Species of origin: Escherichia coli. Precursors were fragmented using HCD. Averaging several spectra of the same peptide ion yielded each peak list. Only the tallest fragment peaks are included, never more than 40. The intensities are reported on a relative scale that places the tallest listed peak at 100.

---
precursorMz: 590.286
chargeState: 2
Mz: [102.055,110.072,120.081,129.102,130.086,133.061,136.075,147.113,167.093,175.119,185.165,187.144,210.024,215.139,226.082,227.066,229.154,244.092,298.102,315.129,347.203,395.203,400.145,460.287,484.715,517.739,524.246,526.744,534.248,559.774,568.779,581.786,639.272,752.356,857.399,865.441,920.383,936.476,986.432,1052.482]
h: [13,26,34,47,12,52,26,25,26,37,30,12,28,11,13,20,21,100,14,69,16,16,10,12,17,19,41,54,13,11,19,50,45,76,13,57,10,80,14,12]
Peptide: DQALLDEGYR
P(correct): 99%
Next best: none close
PTMs: none
Calculated monoisotopic mass: 1178.5568 Da
Residues the ladder does not order: D1-Q2, G8-Y9
Peak annotations:
175.12 y1
395.20 y3
524.25 y4
639.27 y5
752.36 y6
865.44 y7
936.48 y8
244.09 b2
315.13 b3
226.08 b2-H2O
227.07 b2-NH3
298.10 b3-NH3
102.06 Imm-E
136.08 Imm-Y